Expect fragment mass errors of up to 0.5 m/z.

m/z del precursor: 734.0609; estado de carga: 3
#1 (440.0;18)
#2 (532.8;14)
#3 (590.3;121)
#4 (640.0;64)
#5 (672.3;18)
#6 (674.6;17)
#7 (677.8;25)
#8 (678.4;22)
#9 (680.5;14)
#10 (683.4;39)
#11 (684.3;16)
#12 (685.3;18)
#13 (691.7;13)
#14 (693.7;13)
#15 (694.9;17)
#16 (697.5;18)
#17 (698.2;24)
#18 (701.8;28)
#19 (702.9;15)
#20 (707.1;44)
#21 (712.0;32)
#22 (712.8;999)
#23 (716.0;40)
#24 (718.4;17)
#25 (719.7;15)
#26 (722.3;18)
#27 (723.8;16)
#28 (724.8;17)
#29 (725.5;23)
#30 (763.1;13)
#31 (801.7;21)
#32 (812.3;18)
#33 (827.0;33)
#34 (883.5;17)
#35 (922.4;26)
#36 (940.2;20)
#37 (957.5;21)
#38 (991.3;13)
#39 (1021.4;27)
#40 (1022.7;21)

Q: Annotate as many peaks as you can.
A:
922.4: y8
1021.4: y9
590.3: b6++
640.0: b7++
683.4: b8++
827.0: b11++

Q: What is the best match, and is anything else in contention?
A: [TMT6plex]-K[TMT6plex]YEGQDVSTGEIIM[Oxidation]R
Probability: 99%

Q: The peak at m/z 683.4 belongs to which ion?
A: The signal at m/z 683.4 is annotated b8++: the first 8 residues (KYEGQDVS), charge 2+.

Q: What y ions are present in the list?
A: y8 and y9.

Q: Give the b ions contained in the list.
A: b6, b7, b8 and b11.

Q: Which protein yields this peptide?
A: Large ribosomal subunit protein bL27m (MRP7, P12687), residues 51 to 65.